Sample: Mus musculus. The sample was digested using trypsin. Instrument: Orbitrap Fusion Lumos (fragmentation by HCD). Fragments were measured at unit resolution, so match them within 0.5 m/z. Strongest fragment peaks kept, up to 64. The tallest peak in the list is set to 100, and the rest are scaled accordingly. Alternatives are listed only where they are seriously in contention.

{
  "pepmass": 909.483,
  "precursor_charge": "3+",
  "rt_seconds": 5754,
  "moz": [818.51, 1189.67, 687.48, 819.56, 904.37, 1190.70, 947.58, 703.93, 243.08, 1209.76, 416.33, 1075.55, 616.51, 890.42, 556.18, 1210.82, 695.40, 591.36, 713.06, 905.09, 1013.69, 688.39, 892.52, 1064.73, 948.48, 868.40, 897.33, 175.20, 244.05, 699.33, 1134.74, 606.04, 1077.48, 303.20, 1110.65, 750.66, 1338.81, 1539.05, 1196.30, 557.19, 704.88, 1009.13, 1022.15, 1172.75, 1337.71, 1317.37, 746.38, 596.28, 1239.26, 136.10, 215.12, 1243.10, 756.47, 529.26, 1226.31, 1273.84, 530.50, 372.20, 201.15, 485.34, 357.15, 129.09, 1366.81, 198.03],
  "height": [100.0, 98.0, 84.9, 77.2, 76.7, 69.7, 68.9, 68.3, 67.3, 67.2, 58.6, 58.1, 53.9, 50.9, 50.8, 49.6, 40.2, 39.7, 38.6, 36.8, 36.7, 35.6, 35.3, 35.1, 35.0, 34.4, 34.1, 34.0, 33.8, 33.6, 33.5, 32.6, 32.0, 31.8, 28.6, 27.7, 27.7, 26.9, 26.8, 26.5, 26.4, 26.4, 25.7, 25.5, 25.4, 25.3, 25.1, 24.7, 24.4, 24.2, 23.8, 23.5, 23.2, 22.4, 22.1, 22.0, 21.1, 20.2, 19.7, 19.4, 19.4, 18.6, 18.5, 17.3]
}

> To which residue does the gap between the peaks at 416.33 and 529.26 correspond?
They sit 112.93 apart, and that matches leucine or isoleucine (L/I) (residue mass 113.08).

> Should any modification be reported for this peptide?
No, none to report.

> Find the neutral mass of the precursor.
From (m/z − 1.00728) × 3 we get 2725.427 Da.

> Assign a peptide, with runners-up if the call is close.
LENQLLRNEVQSLNQEMASLLQR
Confidence in the match: secure, 99%

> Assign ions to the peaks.
175.20 is y1, 215.12 is a2, 303.20 is y2, 357.15 is b3, 416.33 is y3, 485.34 is b4, 529.26 is y4, 556.18 is b9++, 616.51 is y5, 687.48 is y6, 688.39 is y6 isotope, 695.40 is y12++, 703.93 is b12-H2O++, 713.06 is b12++, 750.66 is y13-H2O++, 818.51 is y7, 890.42 is b15++, 947.58 is y8, 948.48 is y8 isotope, 1075.55 is y9, 1110.65 is b9, 1189.67 is y10, 1190.70 is y10 isotope, 1209.76 is b10, 1210.82 is b10 isotope, 1243.10 is y21++, 1337.71 is b11